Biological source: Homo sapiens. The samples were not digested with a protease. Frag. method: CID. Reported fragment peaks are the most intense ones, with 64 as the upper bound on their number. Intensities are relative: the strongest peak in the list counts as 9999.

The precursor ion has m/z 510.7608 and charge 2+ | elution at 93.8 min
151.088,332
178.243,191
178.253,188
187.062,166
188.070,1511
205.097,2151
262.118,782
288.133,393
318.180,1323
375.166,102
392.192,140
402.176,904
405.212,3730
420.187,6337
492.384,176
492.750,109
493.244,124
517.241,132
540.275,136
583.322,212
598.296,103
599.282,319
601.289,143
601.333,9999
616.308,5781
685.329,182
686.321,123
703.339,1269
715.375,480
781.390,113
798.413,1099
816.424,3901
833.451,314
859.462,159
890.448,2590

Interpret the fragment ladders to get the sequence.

For precursor m/z 510.7608 and charge 2+: neutral mass 1019.507 Da.

Series: y; read from: C-terminus; start: water plus a proton (19.018):
y1 205.097: +186.079 = W
y2 318.180: +113.083 = L/I
y3 405.212: +87.032 = S
y5 601.333: +196.121 = perhaps P + V (order unknown)
y6 715.375: +114.042 = N
From the final y ion to the whole peptide (MH+): 305.14 = unidentified residues

From a start of one proton (1.007), the b ions read from the N-terminal end:
b(n) 420.187: +419.180 = unidentified residues
b(n) 517.241: +97.054 = P
b(n) 616.308: +99.067 = V
b(n) 703.339: +87.031 = S
b(n) 816.424: +113.085 = L/I
Spacing between the final b ion and MH+ minus water: 186.08 = W

Together the steps give {305.14}NPVSLW, with each open stretch written as its mass. L stands for leucine or isoleucine, which have the same mass.

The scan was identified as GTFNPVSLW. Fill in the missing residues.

305.14: GTF, 305.138 by calculation
Its calculated mass is 1019.508 Da, and the precursor gives 1019.507.

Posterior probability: 0.99
Fragment assignments: 205.097 -> y1 | 262.118 -> internal-FN | 288.133 -> b3-H2O | 318.180 -> y2 | 392.192 -> a4 | 402.176 -> b4-H2O | 405.212 -> y3 | 420.187 -> b4 | 517.241 -> b5 | 583.322 -> y5-H2O | 598.296 -> b6-H2O | 599.282 -> b6-NH3 | 601.333 -> y5 | 616.308 -> b6 | 685.329 -> b7-H2O | 703.339 -> b7 | 715.375 -> y6 | 798.413 -> b8-H2O | 816.424 -> b8